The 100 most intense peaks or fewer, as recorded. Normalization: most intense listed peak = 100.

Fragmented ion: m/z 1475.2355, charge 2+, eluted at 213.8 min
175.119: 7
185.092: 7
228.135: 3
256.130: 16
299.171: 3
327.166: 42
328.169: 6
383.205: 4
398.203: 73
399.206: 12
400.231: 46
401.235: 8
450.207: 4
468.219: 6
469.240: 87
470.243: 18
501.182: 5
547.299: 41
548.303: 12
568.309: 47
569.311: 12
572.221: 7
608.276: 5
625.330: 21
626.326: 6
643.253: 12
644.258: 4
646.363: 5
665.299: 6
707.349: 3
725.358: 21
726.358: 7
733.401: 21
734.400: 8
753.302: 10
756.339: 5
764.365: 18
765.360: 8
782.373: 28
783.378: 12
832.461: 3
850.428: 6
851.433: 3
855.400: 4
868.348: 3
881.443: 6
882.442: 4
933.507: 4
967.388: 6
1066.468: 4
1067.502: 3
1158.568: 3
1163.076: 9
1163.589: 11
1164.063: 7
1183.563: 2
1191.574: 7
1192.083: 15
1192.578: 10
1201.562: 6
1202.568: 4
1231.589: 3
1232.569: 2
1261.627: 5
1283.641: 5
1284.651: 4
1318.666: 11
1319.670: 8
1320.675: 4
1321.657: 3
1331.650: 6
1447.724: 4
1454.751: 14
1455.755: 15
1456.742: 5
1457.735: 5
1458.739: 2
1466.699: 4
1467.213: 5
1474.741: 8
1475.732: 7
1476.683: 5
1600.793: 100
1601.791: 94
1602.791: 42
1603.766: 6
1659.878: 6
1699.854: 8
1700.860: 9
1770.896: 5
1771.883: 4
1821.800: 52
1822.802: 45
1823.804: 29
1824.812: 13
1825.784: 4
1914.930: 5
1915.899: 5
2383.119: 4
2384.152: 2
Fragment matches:
  175.119 y1 +R
  400.231 y4 +PGA
  547.299 y5 +F
  646.363 y6 +V
  733.401 y7 +S
  832.461 y8 +V
  933.507 y9 +T
  1261.627 y12 +PC[+57.0215]A
  1318.666 y13 +G
  1600.793 y17
  1699.854 y18 +V
  1770.896 y19 +A
  1914.930 y21 +GS
  1163.076 y27(2+)
  1191.574 y28(2+) +G
  185.092 b2 +[+42.0106]-AA
  256.130 b3 +A
  327.166 b4 +A
  398.203 b5 +A
  469.240 b6 +A
  568.309 b7 +V
  625.330 b8 +G
  383.205 y4-NH3
  1331.650 b18-H2O
  228.135 a3
  299.171 a4
  1466.699 parent-NH3(2+)
  328.169 b4 iso1
  399.206 b5 iso1
  401.235 y4 iso1
  470.243 b6 iso1
  548.303 y5 iso1
  569.311 b7 iso1
  734.400 y7 iso1
  1192.083 y28(2+) iso1
  1192.578 y28(2+) iso2
  1319.670 y13 iso1
  1320.675 y13 iso2
  1467.213 parent-NH3(2+) iso1
  1601.791 y17 iso1
  1602.791 y17 iso2
  1700.860 y18 iso1
Peptide: [+42.0106]-AAAAAAVGPGAGGAGSAVPGGAGPC[+57.0215]ATVSVFPGAR
How sure: 0.99
Calculated mass: 2948.4563 Da | From protein: Histone-arginine methyltransferase CARM1 (CARM1, Q86X55) | Protein positions: 2-36 | Species: Homo sapiens | Order not shown by the fragments: A1-A2, P9-A14, G15-S16, P19-A22, P24-A26, P32-A34

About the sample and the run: The biological source of the sample is Homo sapiens. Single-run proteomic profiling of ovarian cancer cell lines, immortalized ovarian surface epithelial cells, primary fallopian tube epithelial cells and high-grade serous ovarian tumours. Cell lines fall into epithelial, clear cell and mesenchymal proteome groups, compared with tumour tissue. Recorded for this sample: material: cell line; strain: A2780. Proteins were proteolysed with trypsin. Fragmentation method: HCD.